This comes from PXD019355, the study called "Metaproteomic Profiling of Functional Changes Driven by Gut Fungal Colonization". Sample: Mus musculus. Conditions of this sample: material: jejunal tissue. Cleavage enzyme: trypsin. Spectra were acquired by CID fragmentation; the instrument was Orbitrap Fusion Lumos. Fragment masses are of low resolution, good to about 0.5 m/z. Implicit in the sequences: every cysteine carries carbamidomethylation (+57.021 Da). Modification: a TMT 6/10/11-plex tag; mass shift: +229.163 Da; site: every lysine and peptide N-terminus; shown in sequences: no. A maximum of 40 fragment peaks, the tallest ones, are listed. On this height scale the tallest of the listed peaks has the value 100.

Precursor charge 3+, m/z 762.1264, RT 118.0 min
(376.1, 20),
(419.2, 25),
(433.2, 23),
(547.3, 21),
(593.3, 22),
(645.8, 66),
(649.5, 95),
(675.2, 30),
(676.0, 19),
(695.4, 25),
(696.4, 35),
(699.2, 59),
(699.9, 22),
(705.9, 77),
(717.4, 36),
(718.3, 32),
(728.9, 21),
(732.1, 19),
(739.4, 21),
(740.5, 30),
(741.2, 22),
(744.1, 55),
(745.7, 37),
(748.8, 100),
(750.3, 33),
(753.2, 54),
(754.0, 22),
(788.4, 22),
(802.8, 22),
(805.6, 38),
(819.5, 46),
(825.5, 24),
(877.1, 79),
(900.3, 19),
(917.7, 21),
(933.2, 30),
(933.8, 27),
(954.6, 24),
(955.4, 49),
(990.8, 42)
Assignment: LSTIQNADLIVVIQNGK (confidence 90%)
Modified residues: only the fixed ones | Backbone bonds with an ion: 6 of 16 | Source protein: ATP-dependent translocase ABCB1 (Abcb1a, P21447) | Residues: 1230-1246 | Organism: Mus musculus | Neutral mass: 2283.357 Da | Order not shown by the fragments: L1-L9, I10-V12
Interpreted peaks: 376.1: y1, 433.2: y2, 547.3: y3, 675.2: y4, 788.4: y5, 593.3: b9^2, 748.8: b12^2, 805.6: b13^2, 955.4: b16^2, 917.7: b15-H2O^2